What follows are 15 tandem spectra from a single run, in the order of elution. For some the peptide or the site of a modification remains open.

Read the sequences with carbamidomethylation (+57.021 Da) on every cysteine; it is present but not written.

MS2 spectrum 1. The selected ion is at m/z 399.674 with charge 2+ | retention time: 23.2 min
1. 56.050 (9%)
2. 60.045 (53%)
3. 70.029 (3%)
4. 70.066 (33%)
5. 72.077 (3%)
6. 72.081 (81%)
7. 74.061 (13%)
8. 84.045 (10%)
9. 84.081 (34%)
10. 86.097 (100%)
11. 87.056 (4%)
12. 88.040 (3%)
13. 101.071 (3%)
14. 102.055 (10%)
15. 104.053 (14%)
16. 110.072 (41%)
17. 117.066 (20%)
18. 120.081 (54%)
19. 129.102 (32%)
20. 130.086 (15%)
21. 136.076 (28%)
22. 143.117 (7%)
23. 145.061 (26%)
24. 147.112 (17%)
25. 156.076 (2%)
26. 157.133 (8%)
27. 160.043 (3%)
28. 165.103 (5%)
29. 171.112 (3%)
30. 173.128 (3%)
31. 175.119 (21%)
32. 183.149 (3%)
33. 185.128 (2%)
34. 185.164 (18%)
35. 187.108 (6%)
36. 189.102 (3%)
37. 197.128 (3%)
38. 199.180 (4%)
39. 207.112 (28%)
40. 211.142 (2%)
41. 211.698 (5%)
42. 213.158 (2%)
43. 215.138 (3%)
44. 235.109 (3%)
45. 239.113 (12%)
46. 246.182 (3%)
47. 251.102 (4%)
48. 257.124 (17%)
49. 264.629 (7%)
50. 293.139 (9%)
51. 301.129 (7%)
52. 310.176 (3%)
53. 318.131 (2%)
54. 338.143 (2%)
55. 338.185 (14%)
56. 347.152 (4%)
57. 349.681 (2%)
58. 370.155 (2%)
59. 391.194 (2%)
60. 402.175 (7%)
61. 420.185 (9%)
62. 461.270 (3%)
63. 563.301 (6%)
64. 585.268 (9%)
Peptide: unidentified

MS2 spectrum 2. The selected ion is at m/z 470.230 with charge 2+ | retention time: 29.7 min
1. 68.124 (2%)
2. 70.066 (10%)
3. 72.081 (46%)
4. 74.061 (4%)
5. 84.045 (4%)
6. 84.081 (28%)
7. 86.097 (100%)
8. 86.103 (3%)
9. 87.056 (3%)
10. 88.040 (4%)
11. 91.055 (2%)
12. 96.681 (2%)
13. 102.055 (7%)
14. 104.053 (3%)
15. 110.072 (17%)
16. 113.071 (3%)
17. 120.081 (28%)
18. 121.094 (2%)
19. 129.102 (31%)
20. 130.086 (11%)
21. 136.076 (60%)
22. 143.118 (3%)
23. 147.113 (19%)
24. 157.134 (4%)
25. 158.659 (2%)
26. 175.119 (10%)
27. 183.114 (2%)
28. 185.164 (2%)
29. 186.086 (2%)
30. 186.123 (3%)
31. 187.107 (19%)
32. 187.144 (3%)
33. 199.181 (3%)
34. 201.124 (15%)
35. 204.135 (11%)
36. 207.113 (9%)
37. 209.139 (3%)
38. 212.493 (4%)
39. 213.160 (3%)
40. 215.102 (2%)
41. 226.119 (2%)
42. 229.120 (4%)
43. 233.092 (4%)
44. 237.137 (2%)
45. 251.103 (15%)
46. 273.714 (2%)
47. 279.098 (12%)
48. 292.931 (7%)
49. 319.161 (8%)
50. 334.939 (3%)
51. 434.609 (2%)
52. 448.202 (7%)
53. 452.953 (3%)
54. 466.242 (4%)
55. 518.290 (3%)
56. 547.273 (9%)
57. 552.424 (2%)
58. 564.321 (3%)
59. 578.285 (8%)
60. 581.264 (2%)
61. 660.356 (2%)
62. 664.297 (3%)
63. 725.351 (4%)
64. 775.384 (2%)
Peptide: YDIVEDGK with an M+1 precursor (99%)
Backbone bonds with an ion: 7 of 7
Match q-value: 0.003
Labelled peaks:
mz,ion
72.081,Imm-V
84.045,Imm-E-H2O
84.081,Imm-K-NH3
86.097,Imm-L/I
88.040,Imm-D
102.055,Imm-E
129.102,y1-H2O
130.086,y1-NH3
136.076,Imm-Y
147.113,y1
185.164,int(IV-CO)
186.123,y2-H2O
187.107,y2-NH3
201.124,int(DI-CO)
204.135,y2
213.160,int(IV)
229.120,int(DI)
251.103,a2
279.098,b2
319.161,y3
448.202,y4
547.273,y5
660.356,y6
775.384,y7

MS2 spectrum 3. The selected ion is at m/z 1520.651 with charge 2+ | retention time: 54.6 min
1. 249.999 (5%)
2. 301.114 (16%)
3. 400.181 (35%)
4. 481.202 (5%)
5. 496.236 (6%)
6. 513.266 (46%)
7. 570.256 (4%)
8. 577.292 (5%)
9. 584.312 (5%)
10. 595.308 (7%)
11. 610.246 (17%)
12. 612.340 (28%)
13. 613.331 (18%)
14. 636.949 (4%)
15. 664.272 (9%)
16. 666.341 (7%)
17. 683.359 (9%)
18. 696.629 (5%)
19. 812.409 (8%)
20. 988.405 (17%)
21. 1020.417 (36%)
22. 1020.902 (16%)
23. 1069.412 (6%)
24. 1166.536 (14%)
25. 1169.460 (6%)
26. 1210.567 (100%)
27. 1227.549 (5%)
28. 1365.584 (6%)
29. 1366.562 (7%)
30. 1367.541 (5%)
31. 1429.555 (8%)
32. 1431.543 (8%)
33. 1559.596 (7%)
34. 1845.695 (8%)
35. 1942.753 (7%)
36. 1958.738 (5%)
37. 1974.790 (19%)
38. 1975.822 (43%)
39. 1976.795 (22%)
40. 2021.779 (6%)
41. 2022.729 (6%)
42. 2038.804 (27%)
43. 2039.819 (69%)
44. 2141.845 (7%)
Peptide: NADVLVAESTPPGN[Deamidated]DEPYTEQM[Oxidation]GNCGEK with an M+1 precursor (65%); alternatively NADVLVAESTPPGNDEPYTEQM[Oxidation]GNCGEK with an M+2 precursor (20%); alternatively another sequence or form (15%)
A deamidated peptide is hard to tell from a heavier isotope of the unmodified one.
Labelled peaks (top candidate):
mz,ion
301.114,b3
400.181,b4
496.236,b5-NH3
513.266,b5
595.308,b6-NH3
612.340,b6
664.272,y6
666.341,b7-NH3
683.359,b7
812.409,b8
988.405,y18-CH4SO++
1020.417,y18++
1169.460,y10
1429.555,y12
1845.695,y16
1942.753,y17
2021.779,y18-H2O
2022.729,y18-NH3
2039.819,y18

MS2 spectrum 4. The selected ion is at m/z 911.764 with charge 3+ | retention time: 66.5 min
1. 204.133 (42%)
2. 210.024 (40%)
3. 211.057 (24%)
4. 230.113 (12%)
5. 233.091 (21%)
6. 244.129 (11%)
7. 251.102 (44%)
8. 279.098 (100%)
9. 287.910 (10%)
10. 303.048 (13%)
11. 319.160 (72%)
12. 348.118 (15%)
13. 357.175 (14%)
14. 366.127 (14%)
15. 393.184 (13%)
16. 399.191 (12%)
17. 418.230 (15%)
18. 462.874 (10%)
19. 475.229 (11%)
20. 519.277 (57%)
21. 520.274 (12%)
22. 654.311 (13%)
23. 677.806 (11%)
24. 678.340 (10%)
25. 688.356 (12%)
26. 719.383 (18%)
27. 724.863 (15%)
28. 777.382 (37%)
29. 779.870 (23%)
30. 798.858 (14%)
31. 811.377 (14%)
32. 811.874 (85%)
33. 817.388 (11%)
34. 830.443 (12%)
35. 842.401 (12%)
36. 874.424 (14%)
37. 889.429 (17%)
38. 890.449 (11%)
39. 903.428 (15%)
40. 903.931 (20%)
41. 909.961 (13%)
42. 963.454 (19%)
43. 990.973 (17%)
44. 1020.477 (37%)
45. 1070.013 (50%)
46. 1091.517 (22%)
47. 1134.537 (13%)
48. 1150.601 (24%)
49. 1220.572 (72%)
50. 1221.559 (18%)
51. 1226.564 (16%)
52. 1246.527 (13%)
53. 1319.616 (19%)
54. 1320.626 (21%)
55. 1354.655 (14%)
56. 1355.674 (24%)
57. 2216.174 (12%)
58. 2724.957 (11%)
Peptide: YDSTQGKYALADTVT[Formyl]AGEDSITVDGK (90%)
Backbone bonds with an ion: 13 of 25
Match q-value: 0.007
Labelled peaks:
mz,ion
204.133,y2
230.113,int(TQ)
251.102,a2
279.098,b2
319.160,y3
348.118,b3-H2O
357.175,int(VT[Formyl]AG)
366.127,b3
418.230,y4
519.277,y5
719.383,y7
817.388,y8-NH3
963.454,y9
1020.477,y10
1070.013,y21++
1091.517,y11
1220.572,y12
1319.616,y13
1320.626,y13 M+1

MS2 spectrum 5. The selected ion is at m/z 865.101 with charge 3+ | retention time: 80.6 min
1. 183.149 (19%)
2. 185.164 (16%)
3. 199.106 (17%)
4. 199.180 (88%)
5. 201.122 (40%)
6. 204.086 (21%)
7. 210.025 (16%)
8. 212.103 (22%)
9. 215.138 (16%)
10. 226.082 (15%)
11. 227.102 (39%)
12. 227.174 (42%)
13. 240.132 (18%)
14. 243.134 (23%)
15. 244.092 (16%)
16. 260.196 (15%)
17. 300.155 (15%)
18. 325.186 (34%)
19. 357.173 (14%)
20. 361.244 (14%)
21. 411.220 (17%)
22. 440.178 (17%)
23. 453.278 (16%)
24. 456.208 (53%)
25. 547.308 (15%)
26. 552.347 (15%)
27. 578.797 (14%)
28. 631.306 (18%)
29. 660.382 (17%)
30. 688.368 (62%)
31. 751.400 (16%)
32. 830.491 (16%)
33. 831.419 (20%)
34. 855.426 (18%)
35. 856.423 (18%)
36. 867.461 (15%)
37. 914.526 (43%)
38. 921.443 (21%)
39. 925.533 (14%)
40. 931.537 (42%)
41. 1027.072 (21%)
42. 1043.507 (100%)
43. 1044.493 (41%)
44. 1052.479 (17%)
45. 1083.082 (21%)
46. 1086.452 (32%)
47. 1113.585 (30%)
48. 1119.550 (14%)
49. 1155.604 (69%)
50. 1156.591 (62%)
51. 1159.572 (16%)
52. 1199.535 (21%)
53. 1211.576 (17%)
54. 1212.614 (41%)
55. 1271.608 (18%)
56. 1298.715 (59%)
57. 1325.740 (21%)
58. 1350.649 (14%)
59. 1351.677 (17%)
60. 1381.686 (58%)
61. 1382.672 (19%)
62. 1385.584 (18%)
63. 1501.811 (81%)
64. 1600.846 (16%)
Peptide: FLHTLENMGPAPEPNLTVFYSSK with an M+1 precursor (80%); alternatively another sequence or form (20%)
Labelled peaks:
mz,ion
357.173,y6-NH3++
631.306,y5
831.419,y7
855.426,b7
856.423,b7 M+1
1043.507,b9
1155.604,y10
1211.576,b11
1381.686,y12

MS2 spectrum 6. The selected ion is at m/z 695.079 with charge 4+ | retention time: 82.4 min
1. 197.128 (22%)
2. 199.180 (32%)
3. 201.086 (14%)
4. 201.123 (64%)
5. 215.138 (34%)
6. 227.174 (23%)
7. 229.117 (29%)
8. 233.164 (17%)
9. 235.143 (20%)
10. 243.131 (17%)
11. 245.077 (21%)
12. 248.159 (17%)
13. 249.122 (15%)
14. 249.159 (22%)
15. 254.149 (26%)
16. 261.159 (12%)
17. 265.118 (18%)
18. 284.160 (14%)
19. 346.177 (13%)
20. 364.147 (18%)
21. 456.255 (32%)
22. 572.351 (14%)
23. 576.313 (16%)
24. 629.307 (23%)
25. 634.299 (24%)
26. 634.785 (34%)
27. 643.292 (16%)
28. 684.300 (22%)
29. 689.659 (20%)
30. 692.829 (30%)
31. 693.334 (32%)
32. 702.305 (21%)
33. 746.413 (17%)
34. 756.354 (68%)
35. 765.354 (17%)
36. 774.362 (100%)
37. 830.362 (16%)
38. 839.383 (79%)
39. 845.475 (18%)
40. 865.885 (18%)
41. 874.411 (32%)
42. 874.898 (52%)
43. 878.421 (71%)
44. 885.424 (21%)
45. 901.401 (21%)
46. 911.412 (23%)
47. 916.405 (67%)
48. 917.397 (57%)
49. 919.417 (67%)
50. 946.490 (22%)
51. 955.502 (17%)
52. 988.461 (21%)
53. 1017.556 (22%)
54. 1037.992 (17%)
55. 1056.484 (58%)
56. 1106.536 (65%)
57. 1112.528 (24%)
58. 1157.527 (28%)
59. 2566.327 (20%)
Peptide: VAWDETVDLAEYVQTHYGAGDAHTK with an M+1 precursor (65%); alternatively VAWN[Deamidated]ETVDLAEYVQTHYGAGDAHTK with an M+1 precursor (25%)
Labelled peaks (top candidate):
mz,ion
201.086,int(AE)
201.123,int(TV)
229.117,int(DL)
245.077,int(DE)
248.159,y2
364.147,int(AEY)
456.255,y4
634.299,y12-H2O++
634.785,y12-NH3++
643.292,y12++
684.300,b6-H2O
692.829,y13++
693.334,y13++ M+1
702.305,b6
756.354,y8
765.354,y14-H2O++
774.362,y14++
830.362,y15-NH3++
865.885,y16-NH3++
874.411,y16++
901.401,y9-H2O
916.405,b8
919.417,y9
988.461,y18++
1037.992,y19++
1056.484,y10
1157.527,y11

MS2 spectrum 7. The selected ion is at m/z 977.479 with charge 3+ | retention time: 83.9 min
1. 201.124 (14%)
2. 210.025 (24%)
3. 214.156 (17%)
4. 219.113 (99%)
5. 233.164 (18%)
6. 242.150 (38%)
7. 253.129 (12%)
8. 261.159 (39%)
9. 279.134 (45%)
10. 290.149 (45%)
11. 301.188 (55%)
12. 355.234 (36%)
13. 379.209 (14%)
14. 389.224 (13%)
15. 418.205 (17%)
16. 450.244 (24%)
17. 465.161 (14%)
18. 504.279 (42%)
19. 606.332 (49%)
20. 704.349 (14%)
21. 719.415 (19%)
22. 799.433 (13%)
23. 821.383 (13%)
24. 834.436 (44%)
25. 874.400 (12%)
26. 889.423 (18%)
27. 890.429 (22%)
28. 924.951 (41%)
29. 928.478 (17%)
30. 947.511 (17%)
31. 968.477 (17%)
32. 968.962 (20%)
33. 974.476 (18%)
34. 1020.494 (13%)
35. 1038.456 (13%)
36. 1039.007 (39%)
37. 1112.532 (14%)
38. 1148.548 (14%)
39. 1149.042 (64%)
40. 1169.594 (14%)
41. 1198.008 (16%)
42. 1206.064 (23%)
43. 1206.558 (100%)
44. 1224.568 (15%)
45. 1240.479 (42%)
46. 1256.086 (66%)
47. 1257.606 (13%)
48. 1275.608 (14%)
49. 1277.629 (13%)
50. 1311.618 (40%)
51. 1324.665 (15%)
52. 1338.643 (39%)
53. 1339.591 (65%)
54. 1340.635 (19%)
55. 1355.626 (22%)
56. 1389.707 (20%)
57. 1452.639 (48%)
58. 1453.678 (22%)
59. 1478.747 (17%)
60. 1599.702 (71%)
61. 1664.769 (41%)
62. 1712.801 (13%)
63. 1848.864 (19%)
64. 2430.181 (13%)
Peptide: AFAQVDGYEVALCDIKQ[Deamidated]EWAEGGKDK with an M+2 precursor (90%)
Backbone bonds with an ion: 15 of 25
Labelled peaks:
mz,ion
219.113,b2
290.149,b3
418.205,b4
465.161,int(DGYE)
504.279,y5
704.349,y7
889.423,y15++
890.429,y8
924.951,y16++
974.476,y17++
1039.007,y18++
1148.548,b20++
1149.042,y20++
1206.558,y21++
1256.086,y22++
1311.618,y23-NH3++
1355.626,y24++
1389.707,y12
1664.769,y14
1848.864,y16

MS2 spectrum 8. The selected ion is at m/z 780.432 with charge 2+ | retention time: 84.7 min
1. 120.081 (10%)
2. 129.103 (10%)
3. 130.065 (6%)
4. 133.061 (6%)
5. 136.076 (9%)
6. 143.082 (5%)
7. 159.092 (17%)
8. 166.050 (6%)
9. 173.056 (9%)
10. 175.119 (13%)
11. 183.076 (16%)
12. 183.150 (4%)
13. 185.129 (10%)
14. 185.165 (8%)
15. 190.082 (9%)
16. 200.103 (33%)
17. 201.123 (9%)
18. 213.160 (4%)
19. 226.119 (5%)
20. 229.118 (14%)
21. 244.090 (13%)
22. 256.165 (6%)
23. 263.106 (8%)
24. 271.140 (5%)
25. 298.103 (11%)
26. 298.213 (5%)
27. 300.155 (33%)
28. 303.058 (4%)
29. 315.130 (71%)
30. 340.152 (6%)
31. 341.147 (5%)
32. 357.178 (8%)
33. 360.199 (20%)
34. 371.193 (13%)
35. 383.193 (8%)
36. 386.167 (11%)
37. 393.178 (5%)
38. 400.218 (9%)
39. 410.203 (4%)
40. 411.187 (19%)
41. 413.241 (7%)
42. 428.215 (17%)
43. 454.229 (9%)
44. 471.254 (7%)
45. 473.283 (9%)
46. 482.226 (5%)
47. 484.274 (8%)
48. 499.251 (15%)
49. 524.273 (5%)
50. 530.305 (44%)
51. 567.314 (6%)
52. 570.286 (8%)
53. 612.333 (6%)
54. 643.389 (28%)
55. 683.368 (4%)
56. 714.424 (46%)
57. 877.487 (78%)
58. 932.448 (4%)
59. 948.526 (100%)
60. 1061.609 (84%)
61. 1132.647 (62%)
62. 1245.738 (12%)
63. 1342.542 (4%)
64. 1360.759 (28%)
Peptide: no confident match

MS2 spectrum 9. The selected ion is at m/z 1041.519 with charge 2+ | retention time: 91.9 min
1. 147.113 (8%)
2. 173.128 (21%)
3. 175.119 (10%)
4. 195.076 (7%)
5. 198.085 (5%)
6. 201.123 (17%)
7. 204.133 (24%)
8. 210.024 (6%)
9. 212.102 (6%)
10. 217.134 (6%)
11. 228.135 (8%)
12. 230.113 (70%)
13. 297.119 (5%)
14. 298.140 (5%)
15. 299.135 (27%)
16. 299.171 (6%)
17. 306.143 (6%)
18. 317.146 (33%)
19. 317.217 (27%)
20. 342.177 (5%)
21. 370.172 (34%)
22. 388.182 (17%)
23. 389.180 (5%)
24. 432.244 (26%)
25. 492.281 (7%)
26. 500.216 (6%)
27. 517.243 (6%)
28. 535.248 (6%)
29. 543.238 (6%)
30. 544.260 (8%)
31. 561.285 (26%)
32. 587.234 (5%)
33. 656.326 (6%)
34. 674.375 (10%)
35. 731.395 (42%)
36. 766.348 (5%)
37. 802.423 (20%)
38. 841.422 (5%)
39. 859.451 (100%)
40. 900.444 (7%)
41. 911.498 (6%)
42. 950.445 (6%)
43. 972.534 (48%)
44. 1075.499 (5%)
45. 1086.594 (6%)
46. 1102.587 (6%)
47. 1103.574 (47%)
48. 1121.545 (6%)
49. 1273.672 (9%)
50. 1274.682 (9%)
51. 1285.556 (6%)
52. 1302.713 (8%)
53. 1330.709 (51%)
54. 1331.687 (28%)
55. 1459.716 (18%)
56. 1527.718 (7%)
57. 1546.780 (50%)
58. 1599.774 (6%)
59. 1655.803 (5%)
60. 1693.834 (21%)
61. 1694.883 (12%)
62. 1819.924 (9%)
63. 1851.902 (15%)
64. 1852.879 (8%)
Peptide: TQSAFSEGGLMIGAGLEDLGK with an M+1 precursor (99%)
Backbone bonds with an ion: 17 of 20
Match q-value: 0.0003
Labelled peaks:
mz,ion
147.113,y1
204.133,y2
212.102,b2-H2O
228.135,int(GGL)
230.113,b2
299.135,b3-H2O
299.171,int(IGAG)
306.143,int(SAF)
317.146,b3
317.217,y3
370.172,b4-H2O
388.182,b4
432.244,y4
517.243,b5-H2O
535.248,b5
544.260,y5-NH3
561.285,y5
674.375,y6
731.395,y7
802.423,y8
859.451,y9
972.534,y10
1103.574,y11
1273.672,y13
1274.682,y13 M+1
1330.709,y14
1546.780,y16
1693.834,y17
1851.902,y19

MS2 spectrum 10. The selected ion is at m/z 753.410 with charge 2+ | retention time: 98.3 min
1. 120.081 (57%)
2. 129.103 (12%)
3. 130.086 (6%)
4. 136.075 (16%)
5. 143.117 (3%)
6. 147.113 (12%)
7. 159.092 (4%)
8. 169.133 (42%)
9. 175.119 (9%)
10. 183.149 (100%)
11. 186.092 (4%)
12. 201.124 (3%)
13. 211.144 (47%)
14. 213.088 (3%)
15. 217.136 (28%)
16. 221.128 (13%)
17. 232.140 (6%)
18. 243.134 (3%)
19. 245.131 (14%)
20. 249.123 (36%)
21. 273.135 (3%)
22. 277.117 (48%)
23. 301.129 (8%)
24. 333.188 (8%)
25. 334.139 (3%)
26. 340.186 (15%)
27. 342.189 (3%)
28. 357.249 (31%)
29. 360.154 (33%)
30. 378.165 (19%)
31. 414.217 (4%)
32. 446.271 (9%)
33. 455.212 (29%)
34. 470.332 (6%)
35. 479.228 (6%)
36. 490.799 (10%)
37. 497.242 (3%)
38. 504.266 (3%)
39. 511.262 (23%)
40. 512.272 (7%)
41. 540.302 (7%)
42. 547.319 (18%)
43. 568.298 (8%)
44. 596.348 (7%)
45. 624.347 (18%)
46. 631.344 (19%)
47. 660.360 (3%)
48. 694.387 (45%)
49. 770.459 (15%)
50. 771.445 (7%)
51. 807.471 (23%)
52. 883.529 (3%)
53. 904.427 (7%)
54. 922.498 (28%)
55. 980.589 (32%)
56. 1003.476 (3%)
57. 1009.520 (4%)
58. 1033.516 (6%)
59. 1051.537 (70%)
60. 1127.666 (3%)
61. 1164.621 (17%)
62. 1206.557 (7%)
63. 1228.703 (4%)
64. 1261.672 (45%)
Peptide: FETFPIWNIPLK with an M+1 precursor (50%); alternatively FETFPIWNLPLK with an M+1 precursor (50%)
I/L variants: identical fragment masses.
Labelled peaks (top candidate):
mz,ion
120.081,Imm-F
129.103,y1-H2O
130.086,y1-NH3
147.113,y1
159.092,Imm-W
249.123,a2
277.117,b2
357.249,y3
360.154,b3-H2O
378.165,b3
470.332,y4
490.799,y8++
511.262,int(PIWN)
624.347,int(PIWNI)
770.459,y6
883.529,y7
980.589,y8
1127.666,y9
1228.703,y10

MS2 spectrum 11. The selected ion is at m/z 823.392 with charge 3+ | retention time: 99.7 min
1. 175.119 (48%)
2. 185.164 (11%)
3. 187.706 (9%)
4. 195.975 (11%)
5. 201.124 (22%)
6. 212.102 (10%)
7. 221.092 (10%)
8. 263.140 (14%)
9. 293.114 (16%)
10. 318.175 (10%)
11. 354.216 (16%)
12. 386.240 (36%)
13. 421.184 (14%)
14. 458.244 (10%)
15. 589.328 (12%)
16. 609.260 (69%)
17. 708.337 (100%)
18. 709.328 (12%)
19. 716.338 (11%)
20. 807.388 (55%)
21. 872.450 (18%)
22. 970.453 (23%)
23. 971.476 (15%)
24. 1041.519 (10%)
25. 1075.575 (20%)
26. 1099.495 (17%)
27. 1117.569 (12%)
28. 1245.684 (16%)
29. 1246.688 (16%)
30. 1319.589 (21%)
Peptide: IVMNIGSAAAGYGYEYVVSTMDR with an M+1 precursor (90%)
Backbone bonds with an ion: 9 of 22
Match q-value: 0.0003
Labelled peaks:
mz,ion
175.119,y1
185.164,a2
221.092,int(GY)
263.140,int(YV)
293.114,int(YE)
421.184,y3
458.244,b4
609.260,y5
708.337,y6
807.388,y7
970.453,y8
1099.495,y9
1319.589,y11

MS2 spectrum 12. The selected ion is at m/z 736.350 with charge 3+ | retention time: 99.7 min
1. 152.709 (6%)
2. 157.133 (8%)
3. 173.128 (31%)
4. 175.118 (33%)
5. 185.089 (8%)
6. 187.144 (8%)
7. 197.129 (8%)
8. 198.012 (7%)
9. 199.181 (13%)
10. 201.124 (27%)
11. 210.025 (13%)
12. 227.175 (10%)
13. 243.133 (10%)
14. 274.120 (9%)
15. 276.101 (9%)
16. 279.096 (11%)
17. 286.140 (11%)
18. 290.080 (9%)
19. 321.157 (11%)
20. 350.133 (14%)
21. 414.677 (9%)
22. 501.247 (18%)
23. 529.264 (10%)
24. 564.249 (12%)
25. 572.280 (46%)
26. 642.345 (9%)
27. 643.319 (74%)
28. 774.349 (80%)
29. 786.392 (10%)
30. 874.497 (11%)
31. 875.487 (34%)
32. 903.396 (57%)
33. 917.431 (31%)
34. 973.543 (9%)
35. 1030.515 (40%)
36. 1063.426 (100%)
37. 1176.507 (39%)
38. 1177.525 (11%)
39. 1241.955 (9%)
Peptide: DKDAVIGSMLICEMAAYYR with an M+1 precursor (99%)
Backbone bonds with an ion: 12 of 18
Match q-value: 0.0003
Labelled peaks:
mz,ion
175.118,y1
199.181,int(LI-CO)
227.175,int(LI)
274.120,int(IC)
276.101,int(GSM)
286.140,int(DAV)
290.080,int(CE)
321.157,y2-NH3
501.247,y3
529.264,b5
572.280,y4
642.345,b6
643.319,y5
774.349,y6
786.392,b8
903.396,y7
917.431,b9
1030.515,b10
1063.426,y8
1176.507,y9

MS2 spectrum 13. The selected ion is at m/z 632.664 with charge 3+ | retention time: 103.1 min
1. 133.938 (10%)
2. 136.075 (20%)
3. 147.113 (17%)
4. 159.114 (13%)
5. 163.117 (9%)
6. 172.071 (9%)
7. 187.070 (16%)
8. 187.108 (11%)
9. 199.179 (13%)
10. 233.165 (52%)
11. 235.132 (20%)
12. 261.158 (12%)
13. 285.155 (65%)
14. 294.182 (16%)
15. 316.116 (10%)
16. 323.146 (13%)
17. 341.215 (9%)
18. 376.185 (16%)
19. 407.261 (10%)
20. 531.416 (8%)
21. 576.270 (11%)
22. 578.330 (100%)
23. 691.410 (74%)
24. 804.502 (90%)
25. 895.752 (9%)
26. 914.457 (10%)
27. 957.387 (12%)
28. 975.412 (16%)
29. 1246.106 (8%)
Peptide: FLDAEAN[Deamidated]GSSVLLGNLFK (90%)
Backbone bonds with an ion: 9 of 17
Labelled peaks:
mz,ion
147.113,y1
159.114,int(SV-CO)
172.071,int(GN)
187.070,int(DA)
187.108,int(SV)
233.165,a2
261.158,b2
285.155,int(LGN)
294.182,y2
316.116,int(DAE)
376.185,b3
407.261,y3
576.270,b5
578.330,y5
691.410,y6
804.502,y7
975.412,b10-H2O

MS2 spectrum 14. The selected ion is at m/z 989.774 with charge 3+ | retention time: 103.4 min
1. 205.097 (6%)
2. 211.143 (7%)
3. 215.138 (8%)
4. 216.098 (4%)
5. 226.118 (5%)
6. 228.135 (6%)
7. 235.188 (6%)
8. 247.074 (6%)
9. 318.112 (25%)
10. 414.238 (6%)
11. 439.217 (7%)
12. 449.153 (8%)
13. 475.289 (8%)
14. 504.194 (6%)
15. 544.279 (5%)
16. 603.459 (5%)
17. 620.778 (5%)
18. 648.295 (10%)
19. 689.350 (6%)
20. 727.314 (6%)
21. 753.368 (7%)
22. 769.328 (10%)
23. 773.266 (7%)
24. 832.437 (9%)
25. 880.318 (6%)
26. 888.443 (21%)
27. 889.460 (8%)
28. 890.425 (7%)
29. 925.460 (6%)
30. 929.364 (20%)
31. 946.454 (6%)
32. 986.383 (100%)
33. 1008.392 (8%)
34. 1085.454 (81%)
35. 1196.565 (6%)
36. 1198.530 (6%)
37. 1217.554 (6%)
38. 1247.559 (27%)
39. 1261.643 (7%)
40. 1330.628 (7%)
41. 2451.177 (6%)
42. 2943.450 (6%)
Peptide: AMDMMQTAQLLGFDTNIVGCTNDYEK with an M+1 precursor (85%); alternatively another sequence or form (15%)
Backbone bonds with an ion: 9 of 25
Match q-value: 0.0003
Labelled peaks:
mz,ion
205.097,int(GF)
216.098,int(TN)
228.135,int(NI)
247.074,int(MD)
318.112,b3
439.217,y3
449.153,b4
769.328,y6
929.364,y7
986.383,y8
1008.392,b9
1085.454,y9
1198.530,y10

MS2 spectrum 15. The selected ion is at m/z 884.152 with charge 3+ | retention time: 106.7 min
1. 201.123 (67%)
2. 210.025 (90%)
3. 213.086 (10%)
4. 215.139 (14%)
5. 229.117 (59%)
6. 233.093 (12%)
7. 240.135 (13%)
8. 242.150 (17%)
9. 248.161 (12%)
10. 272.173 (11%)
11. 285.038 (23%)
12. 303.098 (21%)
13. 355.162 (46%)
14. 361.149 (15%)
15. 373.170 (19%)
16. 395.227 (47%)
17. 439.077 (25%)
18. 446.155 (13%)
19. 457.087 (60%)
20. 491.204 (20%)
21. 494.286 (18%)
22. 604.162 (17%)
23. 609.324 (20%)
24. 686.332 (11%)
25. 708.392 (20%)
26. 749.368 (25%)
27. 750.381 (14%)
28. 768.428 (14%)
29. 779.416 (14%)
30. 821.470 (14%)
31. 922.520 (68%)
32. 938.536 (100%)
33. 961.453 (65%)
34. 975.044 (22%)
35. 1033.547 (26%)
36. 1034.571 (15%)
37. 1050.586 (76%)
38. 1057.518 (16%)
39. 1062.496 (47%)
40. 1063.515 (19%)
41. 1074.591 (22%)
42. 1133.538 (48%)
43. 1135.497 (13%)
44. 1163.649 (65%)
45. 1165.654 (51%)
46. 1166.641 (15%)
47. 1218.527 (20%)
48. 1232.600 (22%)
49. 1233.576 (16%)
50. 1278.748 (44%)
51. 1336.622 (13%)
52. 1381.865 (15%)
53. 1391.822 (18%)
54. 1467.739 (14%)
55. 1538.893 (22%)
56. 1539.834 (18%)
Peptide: DLGSIQSPQNAFLLNLGLETLHLR with an M+1 precursor (90%)
Backbone bonds with an ion: 9 of 23
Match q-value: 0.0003
Labelled peaks:
mz,ion
201.123,a2
229.117,b2
355.162,b4-H2O
373.170,b4
768.428,y6
938.536,y8
975.044,y17++
1165.654,y10
1278.748,y11
1391.822,y12
1467.739,b14-NH3
1538.893,y13

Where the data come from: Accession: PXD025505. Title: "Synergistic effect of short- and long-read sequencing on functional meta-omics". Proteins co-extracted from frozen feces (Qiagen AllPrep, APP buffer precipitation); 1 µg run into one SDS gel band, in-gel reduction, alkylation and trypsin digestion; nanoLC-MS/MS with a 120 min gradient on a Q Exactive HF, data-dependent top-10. Conditions of this sample: organism: human gut metagenome; material: feces; clinical group: healthy; extract: protein fraction from sequential DNA/RNA/protein extraction, in-gel tryptic digest. Peptides were produced with trypsin as the protease. Mass spectrometer used: Q Exactive HF.